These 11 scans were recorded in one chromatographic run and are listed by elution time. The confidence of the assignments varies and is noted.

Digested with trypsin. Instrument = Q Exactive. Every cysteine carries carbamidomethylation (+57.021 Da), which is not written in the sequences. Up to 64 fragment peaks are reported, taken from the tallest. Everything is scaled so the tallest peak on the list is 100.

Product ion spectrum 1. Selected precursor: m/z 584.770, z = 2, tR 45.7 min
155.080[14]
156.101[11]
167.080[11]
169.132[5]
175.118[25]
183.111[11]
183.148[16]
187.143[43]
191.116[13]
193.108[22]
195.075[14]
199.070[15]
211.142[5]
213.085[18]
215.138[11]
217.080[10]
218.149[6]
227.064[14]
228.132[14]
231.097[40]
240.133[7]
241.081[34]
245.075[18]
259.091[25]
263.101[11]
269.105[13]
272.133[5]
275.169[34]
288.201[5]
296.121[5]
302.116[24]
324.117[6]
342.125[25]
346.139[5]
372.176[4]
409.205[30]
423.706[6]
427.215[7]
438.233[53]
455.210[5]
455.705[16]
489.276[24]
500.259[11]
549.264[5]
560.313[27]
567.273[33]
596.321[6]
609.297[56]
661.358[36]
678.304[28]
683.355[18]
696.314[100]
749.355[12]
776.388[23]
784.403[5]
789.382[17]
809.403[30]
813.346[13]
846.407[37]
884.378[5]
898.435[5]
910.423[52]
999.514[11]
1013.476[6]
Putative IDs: {"EDFDTATVNR via the M+1 peak": "very strong, 99%"}
Peaks accounted for: 175.118 [y1], 217.080 [a2], 227.064 [b2-H2O], 245.075 [b2], 272.133 [y2-NH3], 489.276 [y4], 560.313 [y5], 661.358 [y6], 776.388 [y7]

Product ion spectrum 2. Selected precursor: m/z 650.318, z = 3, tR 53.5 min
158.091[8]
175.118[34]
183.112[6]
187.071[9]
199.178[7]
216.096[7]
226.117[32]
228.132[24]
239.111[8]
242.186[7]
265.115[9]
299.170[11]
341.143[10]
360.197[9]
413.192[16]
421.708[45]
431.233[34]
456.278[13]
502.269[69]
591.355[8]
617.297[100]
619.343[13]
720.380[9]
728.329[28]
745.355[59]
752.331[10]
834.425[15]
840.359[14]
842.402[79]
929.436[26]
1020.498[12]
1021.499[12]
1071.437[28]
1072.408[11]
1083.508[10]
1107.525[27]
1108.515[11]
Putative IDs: {"VQVQGDNTSDLDFGAVQR": "weak, 45%", "another sequence or form": "weak, 55%"}
Peaks accounted for: 158.091 [y1-NH3], 175.118 [y1], 228.132 [b2], 299.170 [int(AVQ)], 842.402 [b8], 929.436 [b9], 1020.498 [y9], 1021.499 [y9 iso1], 1107.525 [y10]

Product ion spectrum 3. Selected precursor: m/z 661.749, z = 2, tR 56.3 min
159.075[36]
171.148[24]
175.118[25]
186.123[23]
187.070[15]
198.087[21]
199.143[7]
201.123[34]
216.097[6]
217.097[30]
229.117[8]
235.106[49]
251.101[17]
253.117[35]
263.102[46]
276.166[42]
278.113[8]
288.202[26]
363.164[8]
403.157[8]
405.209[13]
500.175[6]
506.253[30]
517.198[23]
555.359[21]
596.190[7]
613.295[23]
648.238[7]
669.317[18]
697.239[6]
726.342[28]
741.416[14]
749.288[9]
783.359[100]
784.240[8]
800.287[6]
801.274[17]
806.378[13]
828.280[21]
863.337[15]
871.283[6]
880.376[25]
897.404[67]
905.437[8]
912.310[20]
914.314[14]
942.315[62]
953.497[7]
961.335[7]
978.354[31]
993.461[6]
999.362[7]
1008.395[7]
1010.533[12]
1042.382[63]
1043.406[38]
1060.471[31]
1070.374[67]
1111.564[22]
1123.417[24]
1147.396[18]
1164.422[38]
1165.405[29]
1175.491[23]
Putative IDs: {"ASGEDNTMNQFS with a sodium ion in place of a proton (+21.982 Da) (unlocalised)": "strong, 90%"}
Peaks accounted for: 159.075 [b2], 198.087 [b3-H2O], 216.097 [b3], 235.106 [y2-H2O], 253.117 [y2], 363.164 [y3-H2O], 596.190 [b6], 697.239 [b7], 800.287 [a8], 828.280 [b8], 942.315 [b9], 961.335 [y8-NH3], 978.354 [y8], 1042.382 [a10], 1070.374 [b10], 1147.396 [y10-NH3], 1164.422 [y10]

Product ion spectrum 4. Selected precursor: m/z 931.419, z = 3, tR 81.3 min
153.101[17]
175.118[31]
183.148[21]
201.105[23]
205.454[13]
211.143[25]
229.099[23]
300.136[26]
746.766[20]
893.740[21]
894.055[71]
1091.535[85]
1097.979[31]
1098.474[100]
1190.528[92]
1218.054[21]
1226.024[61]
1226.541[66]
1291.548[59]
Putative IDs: {"LPMAGQGTFSTQGNSSDGTGNGGSSVSLR with a sodium ion in place of a proton (+21.982 Da); the site is not settled": "weak, 40%", "another sequence or form": "weak, 60%"}
Peaks accounted for: 175.118 [y1], 183.148 [a2], 201.105 [int(PM-CO)], 211.143 [b2], 229.099 [int(PM)], 300.136 [int(PMA)], 1091.535 [b11], 1097.979 [y23 2+], 1190.528 [y25 2+], 1226.024 [y26 2+], 1291.548 [y27 2+]

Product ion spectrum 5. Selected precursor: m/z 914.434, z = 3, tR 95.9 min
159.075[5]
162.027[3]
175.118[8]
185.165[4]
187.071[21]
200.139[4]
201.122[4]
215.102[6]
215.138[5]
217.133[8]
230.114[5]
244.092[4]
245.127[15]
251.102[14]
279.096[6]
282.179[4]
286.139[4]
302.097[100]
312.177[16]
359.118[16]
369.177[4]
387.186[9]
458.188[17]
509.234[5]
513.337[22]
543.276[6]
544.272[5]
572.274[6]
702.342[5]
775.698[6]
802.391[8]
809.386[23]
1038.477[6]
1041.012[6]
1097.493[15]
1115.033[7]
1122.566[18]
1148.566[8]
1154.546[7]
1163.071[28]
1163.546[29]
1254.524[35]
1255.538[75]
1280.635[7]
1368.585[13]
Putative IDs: {"ADDLPFYTVDHAN[+0.9840]GTPCTHNPLGVK via the M+1 peak": "moderate, 75%", "ADDLPFYTVDHANGTPCTHNPLGVK via the M+2 peak": "very weak, 15%"}
Peaks accounted for for the leading candidate: 159.075 [a2], 187.071 [b2], 244.092 [int(AN[+0.9840]G)], 302.097 [b3], 509.234 [int(PFYT)], 513.337 [y5], 1122.566 [y10], 1154.546 [y21-H2O 2+], 1163.546 [y21 2+], 1280.635 [y12]

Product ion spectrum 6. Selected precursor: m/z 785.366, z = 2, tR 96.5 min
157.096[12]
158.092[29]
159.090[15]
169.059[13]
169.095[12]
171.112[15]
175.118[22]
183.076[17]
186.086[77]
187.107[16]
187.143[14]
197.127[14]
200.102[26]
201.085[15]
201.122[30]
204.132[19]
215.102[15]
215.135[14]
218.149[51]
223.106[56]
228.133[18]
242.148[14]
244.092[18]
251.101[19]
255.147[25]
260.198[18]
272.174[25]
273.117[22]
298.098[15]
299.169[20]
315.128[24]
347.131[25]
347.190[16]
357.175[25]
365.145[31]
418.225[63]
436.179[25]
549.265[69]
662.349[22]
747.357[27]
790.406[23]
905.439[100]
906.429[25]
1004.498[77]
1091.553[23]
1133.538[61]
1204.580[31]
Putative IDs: {"YSNAEVDQLMAEAK via the M+1 peak": "very strong, 99%"}
Peaks accounted for: 158.092 [int(NA-CO)], 183.076 [int(AE-H2O)], 186.086 [int(NA)], 187.107 [int(VD-CO)], 201.085 [int(AE)], 201.122 [y2-NH3], 215.102 [int(VD)], 218.149 [y2], 223.106 [a2], 242.148 [int(QL)], 244.092 [int(DQ)], 251.101 [b2], 273.117 [int(SNA)], 315.128 [int(NAE)], 347.131 [b3-H2O], 347.190 [y3], 357.175 [int(DQL)], 365.145 [b3], 418.225 [y4], 436.179 [b4], 549.265 [y5], 662.349 [y6], 790.406 [y7], 905.439 [y8], 1004.498 [y9], 1133.538 [y10], 1204.580 [y11]

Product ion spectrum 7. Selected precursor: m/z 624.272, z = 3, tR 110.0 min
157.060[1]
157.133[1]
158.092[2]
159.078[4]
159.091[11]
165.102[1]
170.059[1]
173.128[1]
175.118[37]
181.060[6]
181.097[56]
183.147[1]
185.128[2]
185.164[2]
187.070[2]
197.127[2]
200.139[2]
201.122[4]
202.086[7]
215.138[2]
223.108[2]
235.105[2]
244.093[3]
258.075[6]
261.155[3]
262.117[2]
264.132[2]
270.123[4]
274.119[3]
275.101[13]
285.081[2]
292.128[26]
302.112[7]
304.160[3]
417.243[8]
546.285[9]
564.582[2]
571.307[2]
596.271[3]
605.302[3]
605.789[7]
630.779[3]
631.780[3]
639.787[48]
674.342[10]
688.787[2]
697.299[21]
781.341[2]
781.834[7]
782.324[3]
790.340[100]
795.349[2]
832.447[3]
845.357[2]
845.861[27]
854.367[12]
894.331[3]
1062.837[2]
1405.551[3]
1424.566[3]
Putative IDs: none found

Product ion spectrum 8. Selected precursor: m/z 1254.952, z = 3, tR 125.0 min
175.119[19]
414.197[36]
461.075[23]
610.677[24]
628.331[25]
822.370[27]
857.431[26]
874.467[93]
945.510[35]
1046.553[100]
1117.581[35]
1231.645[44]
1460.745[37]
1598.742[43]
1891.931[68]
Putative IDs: {"NIADITQTLTINSGAENNPDAFTQNATAGTSNINLR via the M+2 peak": "moderate, 75%", "another sequence or form": "very weak, 25%"}
Peaks accounted for: 175.119 [y1], 414.197 [b4], 628.331 [b6], 857.431 [b8], 874.467 [y8], 945.510 [y9], 1046.553 [y10], 1117.581 [y11], 1231.645 [y12], 1460.745 [y14]

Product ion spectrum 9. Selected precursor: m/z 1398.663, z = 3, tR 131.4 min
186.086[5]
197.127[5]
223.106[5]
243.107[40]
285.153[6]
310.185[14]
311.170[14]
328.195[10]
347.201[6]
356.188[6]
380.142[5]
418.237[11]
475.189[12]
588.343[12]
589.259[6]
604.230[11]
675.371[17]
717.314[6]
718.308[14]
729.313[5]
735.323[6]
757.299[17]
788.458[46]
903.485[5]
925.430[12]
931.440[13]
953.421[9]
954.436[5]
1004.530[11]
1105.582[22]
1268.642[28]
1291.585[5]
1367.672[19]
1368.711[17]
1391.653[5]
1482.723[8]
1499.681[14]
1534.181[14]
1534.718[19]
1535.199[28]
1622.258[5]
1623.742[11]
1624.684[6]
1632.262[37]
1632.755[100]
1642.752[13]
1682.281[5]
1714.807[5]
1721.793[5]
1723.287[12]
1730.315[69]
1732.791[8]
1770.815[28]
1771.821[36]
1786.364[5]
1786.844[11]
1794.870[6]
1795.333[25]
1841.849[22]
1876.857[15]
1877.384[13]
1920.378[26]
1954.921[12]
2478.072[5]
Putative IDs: {"ANGISYEPVPVATNAEGQQQYLAGACDVYTTDISGLAATR, carrying a sodium ion in place of a proton (+21.982 Da) at an undetermined site": "strong, 90%"}
Peaks accounted for: 186.086 [b2], 197.127 [int(PV)], 243.107 [b3], 285.153 [int(NGI)], 328.195 [a4], 347.201 [y3], 356.188 [b4], 380.142 [int(SYE)], 418.237 [y4], 588.343 [y6], 589.259 [b6-NH3], 675.371 [y7], 717.314 [b7-H2O], 718.308 [b7-NH3], 735.323 [b7], 788.458 [y8], 903.485 [y9], 931.440 [b9], 1004.530 [y10], 1105.582 [y11], 1268.642 [y12], 1482.723 [y14], 1534.181 [y29 2+], 1623.742 [y31-NH3 2+], 1632.262 [y31 2+], 1632.755 [y31 2+ iso1], 1642.752 [y15], 1721.793 [y33-NH3 2+], 1730.315 [y33 2+], 1770.815 [y17], 1771.821 [y17 iso1], 1841.849 [y18], 1954.921 [y19]

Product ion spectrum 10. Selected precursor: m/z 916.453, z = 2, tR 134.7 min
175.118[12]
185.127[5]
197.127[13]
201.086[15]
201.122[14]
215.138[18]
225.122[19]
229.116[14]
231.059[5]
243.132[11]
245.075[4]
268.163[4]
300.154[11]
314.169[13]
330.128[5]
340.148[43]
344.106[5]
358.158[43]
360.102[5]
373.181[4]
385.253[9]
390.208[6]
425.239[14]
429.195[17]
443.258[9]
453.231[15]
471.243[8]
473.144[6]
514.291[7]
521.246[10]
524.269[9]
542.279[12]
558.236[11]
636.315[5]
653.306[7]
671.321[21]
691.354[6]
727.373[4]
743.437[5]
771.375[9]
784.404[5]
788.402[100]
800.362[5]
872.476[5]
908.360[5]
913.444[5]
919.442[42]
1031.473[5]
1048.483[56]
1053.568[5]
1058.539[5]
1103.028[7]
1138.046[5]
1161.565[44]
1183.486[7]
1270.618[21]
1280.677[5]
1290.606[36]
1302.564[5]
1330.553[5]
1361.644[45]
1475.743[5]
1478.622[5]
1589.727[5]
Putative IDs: no reliable match

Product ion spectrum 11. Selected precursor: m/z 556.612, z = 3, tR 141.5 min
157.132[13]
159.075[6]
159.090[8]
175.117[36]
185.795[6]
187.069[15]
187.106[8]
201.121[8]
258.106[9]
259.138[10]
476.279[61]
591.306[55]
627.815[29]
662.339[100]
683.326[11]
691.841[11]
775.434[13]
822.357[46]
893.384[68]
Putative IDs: {"ADVQGSIEAIADSLTR plus a sodium ion in place of a proton (+21.982 Da), site not determined": "strong, 90%"}
Peaks accounted for: 159.075 [a2], 175.117 [y1], 187.069 [b2], 201.121 [int(SI)], 259.138 [y2-NH3], 476.279 [y4], 591.306 [y5], 627.815 [y12 2+], 662.339 [y6], 683.326 [y13-NH3 2+], 691.841 [y13 2+], 775.434 [y7], 822.357 [b8], 893.384 [b9]